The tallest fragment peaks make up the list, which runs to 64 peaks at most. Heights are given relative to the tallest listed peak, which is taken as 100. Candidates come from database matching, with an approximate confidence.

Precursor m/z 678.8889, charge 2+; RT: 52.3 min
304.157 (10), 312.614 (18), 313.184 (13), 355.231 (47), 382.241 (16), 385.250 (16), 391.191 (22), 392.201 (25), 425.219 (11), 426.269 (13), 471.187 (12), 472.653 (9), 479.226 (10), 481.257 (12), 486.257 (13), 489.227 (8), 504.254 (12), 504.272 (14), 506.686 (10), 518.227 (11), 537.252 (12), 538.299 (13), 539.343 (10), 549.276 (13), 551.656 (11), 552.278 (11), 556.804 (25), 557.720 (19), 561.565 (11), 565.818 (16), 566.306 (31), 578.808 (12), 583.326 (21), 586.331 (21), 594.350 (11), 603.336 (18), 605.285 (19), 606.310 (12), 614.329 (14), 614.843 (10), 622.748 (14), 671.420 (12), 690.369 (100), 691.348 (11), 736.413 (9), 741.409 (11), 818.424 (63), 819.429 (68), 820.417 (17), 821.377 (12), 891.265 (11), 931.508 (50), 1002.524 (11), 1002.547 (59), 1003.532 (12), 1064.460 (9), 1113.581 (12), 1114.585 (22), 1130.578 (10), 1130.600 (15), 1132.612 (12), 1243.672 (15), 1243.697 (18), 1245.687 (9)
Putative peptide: ILQAIQSVLSER
Match probability: 99%
Elemental formula: C59H105N17O19 | Calculated monoisotopic mass: 1355.7773 Da | Bonds covered: 10 of 11 | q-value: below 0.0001 | Neutral mass: 1355.763 Da | Residues the ladder does not order: E11-R12
Ion assignments: 304.16 is y2 +ER, 391.19 is y3 +S, 504.27 is y4 +L, 603.34 is y5 +V, 690.37 is y6 +S, 818.42 is y7 +Q, 931.51 is y8 +I, 1002.55 is y9 +A, 1130.60 is y10 +Q, 565.82 is y10++, 1243.70 is y11 +L, 355.23 is b3 +ILQ, 426.27 is b4 +A, 539.34 is b5 +I, 486.26 is y4-H2O, 1113.58 is y10-NH3, 556.80 is y10-H2O++, 736.41 is b7-H2O, 313.18 is int. LQA

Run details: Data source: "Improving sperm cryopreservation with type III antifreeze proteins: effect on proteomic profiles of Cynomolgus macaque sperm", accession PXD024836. The study asks how antifreeze protein III (AFP III) protects cynomolgus macaque sperm during cryopreservation. Sperm proteomes of three groups were compared: fresh sperm, sperm frozen-thawed without AFP III, and sperm frozen-thawed with 0.1 µg/ml AFP III. Sample details: organism: Macaca fascicularis; material: sperm. The digest was prepared with trypsin. Data were collected on timsTOF Pro.